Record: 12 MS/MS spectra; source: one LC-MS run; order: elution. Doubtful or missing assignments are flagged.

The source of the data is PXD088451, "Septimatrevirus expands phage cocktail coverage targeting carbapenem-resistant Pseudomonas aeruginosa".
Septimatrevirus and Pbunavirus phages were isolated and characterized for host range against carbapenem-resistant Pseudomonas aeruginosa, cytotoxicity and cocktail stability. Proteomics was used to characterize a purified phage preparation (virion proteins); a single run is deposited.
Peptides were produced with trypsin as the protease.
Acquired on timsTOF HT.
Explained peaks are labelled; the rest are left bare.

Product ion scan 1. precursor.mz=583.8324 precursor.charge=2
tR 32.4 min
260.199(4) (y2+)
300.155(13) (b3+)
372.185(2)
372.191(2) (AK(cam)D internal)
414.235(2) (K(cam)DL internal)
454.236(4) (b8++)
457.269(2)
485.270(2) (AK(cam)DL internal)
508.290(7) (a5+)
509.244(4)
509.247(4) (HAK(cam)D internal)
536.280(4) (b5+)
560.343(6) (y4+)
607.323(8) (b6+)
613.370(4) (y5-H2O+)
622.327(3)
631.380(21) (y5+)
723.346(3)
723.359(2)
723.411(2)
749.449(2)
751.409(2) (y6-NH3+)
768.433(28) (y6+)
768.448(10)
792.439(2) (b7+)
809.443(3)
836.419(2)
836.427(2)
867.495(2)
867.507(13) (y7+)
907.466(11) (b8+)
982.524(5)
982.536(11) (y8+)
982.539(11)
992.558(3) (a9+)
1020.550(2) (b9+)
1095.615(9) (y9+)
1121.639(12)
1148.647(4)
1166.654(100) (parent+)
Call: ALDVHAK(cam)DLK
Match confidence: 75%
Close rivals: other (prob. 25%)

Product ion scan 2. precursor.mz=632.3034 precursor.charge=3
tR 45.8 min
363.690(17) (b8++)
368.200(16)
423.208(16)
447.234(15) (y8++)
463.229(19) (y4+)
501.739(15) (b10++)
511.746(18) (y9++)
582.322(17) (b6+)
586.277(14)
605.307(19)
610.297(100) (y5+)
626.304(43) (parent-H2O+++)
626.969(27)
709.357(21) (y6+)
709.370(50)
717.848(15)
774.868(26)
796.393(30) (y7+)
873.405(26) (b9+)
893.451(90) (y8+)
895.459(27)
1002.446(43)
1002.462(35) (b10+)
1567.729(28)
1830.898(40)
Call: T(-h2o)SKPSVSGM(ox)EPSVFSSNR
Match confidence: 10%
Close rivals: TS(-h2o)KPSVSGM(ox)EPSVFSSNR (prob. 10%); TSKPS(-h2o)VSGM(ox)EPSVFSSNR (prob. 10%); TSKPSVS(-h2o)GM(ox)EPSVFSSNR (prob. 5%); other (prob. 65%)

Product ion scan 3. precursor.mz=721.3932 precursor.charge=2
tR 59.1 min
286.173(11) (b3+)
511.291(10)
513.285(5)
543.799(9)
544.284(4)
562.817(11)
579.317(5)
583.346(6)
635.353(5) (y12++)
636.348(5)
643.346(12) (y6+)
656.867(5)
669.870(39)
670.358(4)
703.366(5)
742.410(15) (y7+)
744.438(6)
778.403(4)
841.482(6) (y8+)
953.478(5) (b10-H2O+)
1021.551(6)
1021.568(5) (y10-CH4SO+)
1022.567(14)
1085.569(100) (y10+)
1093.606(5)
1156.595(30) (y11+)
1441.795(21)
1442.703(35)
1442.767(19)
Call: TAIAPM(ox)VVGDNLPK
Match confidence: 85%
Close rivals: other (prob. 15%)
Precursor error: +5.0 ppm | Matched intensity: 46% | Protein: Uncharacterized protein (A0A6M4B9K2) | Stretches of unproven order: T1-A2, P5-M6, G9-K14

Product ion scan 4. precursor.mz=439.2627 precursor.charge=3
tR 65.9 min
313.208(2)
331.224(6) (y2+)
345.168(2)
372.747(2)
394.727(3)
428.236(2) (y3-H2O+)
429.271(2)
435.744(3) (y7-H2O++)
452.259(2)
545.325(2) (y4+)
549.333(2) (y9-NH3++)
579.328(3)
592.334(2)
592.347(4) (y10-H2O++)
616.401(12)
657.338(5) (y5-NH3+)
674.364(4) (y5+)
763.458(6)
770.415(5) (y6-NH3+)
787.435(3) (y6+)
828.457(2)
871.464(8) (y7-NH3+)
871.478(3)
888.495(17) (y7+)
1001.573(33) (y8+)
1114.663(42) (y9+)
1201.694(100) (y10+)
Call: ISLITLEVDRR via the M+1 peak
Match confidence: 99%
Matched intensity: 85% | Stretches of unproven order: V8-D9

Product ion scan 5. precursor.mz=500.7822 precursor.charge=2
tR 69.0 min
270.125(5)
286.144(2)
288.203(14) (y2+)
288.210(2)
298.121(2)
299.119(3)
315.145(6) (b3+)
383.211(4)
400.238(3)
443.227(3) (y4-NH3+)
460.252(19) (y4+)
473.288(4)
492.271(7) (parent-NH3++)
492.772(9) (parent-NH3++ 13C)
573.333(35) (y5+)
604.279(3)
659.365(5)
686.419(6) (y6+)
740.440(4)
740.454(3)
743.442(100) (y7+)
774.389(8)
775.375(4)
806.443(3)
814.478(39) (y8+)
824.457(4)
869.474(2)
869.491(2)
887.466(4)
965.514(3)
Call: WAGIIGDIR
Match confidence: 99%
Precursor error: -0.3 ppm | Matched intensity: 77% | Protein: Capsid and scaffold protein (A0A6M4B771) | Stretches of unproven order: G6-D7, I8-R9

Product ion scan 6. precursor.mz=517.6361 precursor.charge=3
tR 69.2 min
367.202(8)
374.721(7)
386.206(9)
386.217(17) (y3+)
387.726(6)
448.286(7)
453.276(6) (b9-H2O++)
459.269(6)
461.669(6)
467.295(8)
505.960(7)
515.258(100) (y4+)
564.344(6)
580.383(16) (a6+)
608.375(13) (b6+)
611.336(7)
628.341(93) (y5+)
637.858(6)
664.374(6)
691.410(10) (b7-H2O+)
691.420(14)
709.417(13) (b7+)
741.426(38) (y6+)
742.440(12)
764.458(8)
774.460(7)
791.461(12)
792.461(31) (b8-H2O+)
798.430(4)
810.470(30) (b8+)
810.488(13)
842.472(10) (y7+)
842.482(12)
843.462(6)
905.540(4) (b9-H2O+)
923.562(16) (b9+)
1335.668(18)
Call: IKVN(-nh3)GITTLIENPR
Match confidence: 35%
Close rivals: other (prob. 65%)

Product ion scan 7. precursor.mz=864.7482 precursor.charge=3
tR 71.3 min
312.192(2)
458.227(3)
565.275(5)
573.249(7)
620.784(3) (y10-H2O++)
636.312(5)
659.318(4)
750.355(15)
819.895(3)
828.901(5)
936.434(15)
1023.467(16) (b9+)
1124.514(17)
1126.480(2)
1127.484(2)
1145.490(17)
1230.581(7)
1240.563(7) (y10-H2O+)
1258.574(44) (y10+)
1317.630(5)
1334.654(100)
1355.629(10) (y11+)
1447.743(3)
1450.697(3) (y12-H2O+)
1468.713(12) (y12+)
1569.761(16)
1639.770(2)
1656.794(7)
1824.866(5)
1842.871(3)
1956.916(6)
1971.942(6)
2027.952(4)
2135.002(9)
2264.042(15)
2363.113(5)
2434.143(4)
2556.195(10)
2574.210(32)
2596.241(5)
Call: DILHM(ox)QPGDVIPVEMPEHMVMR via the M+2 peak
Match confidence: 30%
Close rivals: other (prob. 70%)

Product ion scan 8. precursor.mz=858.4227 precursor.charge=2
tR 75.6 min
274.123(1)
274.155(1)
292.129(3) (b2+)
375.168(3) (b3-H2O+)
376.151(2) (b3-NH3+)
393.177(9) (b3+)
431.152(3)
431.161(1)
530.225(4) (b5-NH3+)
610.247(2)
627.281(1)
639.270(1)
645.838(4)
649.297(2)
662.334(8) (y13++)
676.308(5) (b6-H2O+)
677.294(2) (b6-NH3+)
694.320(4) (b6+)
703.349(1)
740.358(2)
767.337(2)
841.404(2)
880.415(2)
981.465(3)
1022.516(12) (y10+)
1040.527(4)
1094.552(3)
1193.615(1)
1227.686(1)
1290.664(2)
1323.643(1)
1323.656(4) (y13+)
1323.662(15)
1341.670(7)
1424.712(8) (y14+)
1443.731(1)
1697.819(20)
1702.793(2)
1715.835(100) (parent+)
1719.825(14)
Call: QYTPGFPGDLIED(-h2o)GPK
Match confidence: 15%
Close rivals: QYTPGFPGD(-h2o)LIEDGPK (prob. 15%); QYTPGFPGDLIE(-h2o)DGPK (prob. 10%); other (prob. 60%)

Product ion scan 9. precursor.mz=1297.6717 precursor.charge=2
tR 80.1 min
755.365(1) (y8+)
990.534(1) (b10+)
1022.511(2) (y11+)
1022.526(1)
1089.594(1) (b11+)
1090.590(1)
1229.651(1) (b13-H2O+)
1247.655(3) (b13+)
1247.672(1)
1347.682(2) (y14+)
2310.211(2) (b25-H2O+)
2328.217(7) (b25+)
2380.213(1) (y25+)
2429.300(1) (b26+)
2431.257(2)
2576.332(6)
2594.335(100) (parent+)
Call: LTKPAGSTAYVSAPIDGPLGSGSTVTF
Match confidence: 90%
Precursor error: +0.5 ppm | Matched intensity: 91% | Protein: Uncharacterized protein (A0A6M4B741) | Stretches of unproven order: L1-T2, K3-Y10, S12-A13, P14-D16, G17-L19, G20-V25

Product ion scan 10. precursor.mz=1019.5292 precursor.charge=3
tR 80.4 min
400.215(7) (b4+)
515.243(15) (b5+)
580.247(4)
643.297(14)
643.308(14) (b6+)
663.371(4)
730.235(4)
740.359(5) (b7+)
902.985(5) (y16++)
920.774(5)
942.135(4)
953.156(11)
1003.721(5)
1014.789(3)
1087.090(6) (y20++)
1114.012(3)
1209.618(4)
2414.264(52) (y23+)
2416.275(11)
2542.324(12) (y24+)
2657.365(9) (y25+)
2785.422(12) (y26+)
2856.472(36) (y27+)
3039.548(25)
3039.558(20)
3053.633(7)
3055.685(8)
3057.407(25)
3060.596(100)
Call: SIAQDQPGSPTVALGLSN(deam)GQVLVFQHTYK
Match confidence: 60%
Close rivals: other (prob. 40%)

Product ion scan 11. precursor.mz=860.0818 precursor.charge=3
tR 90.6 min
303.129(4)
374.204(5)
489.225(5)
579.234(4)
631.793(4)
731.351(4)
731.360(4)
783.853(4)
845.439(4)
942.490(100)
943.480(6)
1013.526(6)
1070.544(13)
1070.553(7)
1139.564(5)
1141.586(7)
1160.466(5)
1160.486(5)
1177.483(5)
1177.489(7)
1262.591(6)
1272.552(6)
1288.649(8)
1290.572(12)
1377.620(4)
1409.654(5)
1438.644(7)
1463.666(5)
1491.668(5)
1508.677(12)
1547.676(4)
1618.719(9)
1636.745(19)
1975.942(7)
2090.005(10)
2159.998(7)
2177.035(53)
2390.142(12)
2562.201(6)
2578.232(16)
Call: no peptide assigned

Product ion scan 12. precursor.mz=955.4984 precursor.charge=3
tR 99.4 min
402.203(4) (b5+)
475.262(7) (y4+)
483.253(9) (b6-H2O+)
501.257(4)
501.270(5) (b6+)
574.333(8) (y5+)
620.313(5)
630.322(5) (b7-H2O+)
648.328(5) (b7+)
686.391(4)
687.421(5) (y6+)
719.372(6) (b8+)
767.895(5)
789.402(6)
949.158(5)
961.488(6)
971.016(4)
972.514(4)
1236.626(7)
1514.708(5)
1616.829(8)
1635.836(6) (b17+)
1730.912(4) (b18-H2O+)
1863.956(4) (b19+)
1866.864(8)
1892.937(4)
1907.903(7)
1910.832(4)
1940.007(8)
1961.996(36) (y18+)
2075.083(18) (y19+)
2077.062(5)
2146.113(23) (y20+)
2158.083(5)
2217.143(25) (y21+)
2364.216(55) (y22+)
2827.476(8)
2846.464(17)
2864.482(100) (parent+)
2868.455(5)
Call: VSAGSVFAALPLNVGETIDDQALVQATR and a sodium ion in place of a proton (+21.982 Da), position not fixed by the fragments
Match confidence: 40%
Close rivals: other (prob. 60%)